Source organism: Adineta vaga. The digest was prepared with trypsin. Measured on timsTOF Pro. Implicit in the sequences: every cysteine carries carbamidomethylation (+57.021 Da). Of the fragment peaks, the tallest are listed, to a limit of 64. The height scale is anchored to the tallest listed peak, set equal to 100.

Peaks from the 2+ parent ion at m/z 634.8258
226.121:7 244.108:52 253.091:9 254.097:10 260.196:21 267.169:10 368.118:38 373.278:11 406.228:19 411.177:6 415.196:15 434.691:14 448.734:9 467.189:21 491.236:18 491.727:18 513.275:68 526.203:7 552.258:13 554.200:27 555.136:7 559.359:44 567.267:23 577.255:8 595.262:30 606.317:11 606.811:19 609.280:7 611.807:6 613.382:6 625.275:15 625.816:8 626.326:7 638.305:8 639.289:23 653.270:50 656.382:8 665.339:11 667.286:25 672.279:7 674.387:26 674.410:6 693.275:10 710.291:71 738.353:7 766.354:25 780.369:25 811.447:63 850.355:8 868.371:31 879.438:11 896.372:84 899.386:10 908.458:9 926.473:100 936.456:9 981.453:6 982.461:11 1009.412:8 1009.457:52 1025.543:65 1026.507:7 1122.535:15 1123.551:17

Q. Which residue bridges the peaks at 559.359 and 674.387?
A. The observed gap, 115.028, agrees with the residue mass of aspartate (D), 115.027.

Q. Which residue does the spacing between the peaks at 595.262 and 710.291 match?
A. They sit 115.029 apart, and that matches aspartate (D) (residue mass 115.027).

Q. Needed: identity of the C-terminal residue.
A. Lysine [K].

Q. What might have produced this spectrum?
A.
  GWVDHDWILK - 0.99

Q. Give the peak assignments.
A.
244.108,b_2
253.091,internal DH
260.196,y_2
368.118,internal DHD
373.278,y_3
406.228,y_6++
415.196,internal DWI
467.189,internal VDHD
513.275,y_8++
552.258,internal HDWI
554.200,internal DHDW
559.359,y_4
567.267,a_5
577.255,b_5-H2O
595.262,b_5
606.317,y_9++
625.816,prec-H2O++
656.382,y_5-H2O
674.387,y_5
710.291,b_6
811.447,y_6
868.371,a_7
896.372,b_7
908.458,y_7-H2O
926.473,y_7
981.453,a_8
1009.457,b_8
1025.543,y_8
1122.535,b_9

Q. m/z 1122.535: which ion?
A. What appears at m/z 1122.535 is b_9, namely the first 9 residues (GWVDHDWIL), charge 1+.